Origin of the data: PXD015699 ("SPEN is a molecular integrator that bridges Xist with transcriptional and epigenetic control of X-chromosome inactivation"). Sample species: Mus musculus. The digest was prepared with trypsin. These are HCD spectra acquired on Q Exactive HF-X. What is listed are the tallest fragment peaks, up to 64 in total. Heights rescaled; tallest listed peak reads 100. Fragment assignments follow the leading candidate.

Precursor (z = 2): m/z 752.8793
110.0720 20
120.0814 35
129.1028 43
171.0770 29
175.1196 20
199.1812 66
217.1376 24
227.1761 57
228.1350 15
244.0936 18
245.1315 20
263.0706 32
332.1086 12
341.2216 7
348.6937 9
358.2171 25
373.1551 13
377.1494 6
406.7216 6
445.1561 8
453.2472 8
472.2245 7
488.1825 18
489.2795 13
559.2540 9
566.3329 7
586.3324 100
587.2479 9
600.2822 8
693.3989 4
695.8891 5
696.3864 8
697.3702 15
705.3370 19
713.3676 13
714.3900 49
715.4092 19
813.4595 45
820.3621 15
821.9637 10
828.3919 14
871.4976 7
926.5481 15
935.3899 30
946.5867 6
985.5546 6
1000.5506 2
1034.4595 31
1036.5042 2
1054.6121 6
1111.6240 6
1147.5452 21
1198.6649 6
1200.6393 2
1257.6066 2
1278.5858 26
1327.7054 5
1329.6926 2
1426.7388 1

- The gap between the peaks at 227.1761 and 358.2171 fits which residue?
  A residue mass of 131.0405, that of methionine (M), matches the observed gap of 131.0410.

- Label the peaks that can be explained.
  {"y_1 +R": 175.1196, "y_5": 705.3370, "y_6 +D": 820.3621, "y_7 +D": 935.3899, "y_8 +V": 1034.4595, "y_9 +L": 1147.5452, "y_10 +M": 1278.5858, "b_2 +LI": 227.1761, "b_3 +M": 358.2171, "a_2": 199.1812, "immonium F": 120.0814}

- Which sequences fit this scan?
  1. LIMLVDDFYYGR (99%)

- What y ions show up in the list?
  y1, y5, y6, y7, y8, y9 and y10.